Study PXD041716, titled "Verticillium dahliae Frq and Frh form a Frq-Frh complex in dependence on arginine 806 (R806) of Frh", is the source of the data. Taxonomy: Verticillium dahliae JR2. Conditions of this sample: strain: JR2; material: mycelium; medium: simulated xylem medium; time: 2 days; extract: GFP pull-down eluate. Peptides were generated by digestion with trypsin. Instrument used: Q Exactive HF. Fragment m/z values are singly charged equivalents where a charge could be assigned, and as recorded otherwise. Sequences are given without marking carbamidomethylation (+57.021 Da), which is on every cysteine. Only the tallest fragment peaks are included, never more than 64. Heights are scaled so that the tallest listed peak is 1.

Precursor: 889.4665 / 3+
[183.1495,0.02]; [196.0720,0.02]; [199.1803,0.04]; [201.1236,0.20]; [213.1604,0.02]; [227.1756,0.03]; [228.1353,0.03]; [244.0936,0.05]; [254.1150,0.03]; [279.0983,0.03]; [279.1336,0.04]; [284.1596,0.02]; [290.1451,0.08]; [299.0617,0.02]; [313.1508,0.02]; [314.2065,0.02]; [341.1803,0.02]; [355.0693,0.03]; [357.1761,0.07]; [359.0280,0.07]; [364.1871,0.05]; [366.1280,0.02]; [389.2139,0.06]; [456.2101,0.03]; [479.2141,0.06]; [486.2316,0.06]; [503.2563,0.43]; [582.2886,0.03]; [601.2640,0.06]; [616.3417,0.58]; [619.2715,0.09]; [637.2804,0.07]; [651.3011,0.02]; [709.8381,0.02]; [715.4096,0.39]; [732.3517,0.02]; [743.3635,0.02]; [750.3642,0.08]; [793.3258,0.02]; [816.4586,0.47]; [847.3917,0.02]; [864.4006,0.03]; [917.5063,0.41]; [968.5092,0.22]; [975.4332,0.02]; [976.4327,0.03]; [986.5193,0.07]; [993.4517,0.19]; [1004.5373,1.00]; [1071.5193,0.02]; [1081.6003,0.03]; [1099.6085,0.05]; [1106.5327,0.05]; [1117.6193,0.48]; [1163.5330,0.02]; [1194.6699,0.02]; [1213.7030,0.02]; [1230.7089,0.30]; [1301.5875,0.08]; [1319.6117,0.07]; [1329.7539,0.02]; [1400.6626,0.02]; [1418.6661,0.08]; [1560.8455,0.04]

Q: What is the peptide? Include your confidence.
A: SLYDSALNELGSSVLLSTTVLNVDR (prob. 99%)

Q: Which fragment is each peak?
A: 1004.5373 (y9) | 616.3417 (y5) | 1117.6193 (y10) | 816.4586 (y7) | 503.2563 (y4) | 917.5063 (y8) | 715.4096 (y6) | 1230.7089 (y11) | 201.1236 (b2) | 993.4517 (b9) | 619.2715 (b6-H2O) | 290.1451 (y2) | 750.3642 (b7) | 1418.6661 (b14-H2O) | 1319.6117 (b13-H2O) | 637.2804 (b6) | 986.5193 (y9-H2O) | 357.1761 (int LNE) | 389.2139 (y3) | 479.2141 (b4) | 486.2316 (y4-NH3) | 1106.5327 (b10) | 1099.6085 (y10-H2O) | 244.0936 (int NE) | 364.1871 (b3) | 199.1803 (int LL-CO) | 1560.8455 (y15) | 227.1756 (int LL) | 864.4006 (b8) | 279.0983 (int YD) | 976.4327 (b9-NH3) | 228.1353 (int LN) | 732.3517 (b7-H2O) | 975.4332 (b9-H2O) | 847.3917 (b8-NH3) | 366.1280 (int YDS) | 213.1604 (int VL) | 314.2065 (int LLS)

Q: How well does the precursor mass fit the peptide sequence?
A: Referenced to the computed m/z of 889.4676, the error is -1.3 ppm.

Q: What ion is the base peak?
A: m/z 1004.5373 is due to y9, that is, the last 9 residues (STTVLNVDR), charge 1+.

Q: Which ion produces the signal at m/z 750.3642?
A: The peak at m/z 750.3642 is the ion b7, which here means the first 7 residues (SLYDSAL), charge 1+.